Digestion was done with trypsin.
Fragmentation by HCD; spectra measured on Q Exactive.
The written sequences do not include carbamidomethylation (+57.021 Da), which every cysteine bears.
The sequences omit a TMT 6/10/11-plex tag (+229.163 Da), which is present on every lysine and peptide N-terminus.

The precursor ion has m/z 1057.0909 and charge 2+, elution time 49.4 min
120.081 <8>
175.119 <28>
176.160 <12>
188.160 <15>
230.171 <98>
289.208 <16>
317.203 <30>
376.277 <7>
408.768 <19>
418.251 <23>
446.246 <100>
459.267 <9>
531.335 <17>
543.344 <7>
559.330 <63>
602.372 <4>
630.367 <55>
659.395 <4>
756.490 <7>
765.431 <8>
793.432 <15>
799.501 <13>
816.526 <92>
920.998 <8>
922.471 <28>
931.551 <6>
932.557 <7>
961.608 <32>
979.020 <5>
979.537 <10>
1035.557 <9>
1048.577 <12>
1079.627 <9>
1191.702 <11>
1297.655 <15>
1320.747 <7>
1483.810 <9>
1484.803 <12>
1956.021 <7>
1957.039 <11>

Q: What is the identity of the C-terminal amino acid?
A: The residue is arginine (R).

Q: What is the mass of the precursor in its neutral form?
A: Take the m/z, subtract 1.00728, multiply what remains by 2, and you get 2112.167 Da.

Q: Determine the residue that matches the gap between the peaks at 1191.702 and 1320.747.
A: The separation is 129.045, consistent with glutamate (E) at residue mass 129.043.

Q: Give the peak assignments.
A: 120.081 -> Imm-F, 175.119 -> y1, 230.171 -> tag ion, 289.208 -> a1, 317.203 -> b1, 418.251 -> a2, 446.246 -> b2, 459.267 -> y4, 531.335 -> a3, 543.344 -> internal-KGQ, 559.330 -> b3, 602.372 -> a4, 630.367 -> b4, 765.431 -> a5, 793.432 -> b5, 799.501 -> y5-NH3, 816.526 -> y5, 922.471 -> b6, 931.551 -> y6, 932.557 -> y6 isotope, 1035.557 -> b7, 1048.577 -> p-NH3 2+, 1191.702 -> y8, 1297.655 -> b9, 1320.747 -> y9, 1483.810 -> y10, 1484.803 -> y10 isotope

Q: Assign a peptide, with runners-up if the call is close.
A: SELAYEIFDKGQVR
P(correct): 99%

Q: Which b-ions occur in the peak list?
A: b1, b2, b3, b4, b5, b6, b7 and b9.

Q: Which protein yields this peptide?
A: Myomesin 2 (Myom2, Q14BI5), residues 1020 to 1033.

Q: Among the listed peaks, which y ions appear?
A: y1, y4, y5, y6, y8, y9 and y10.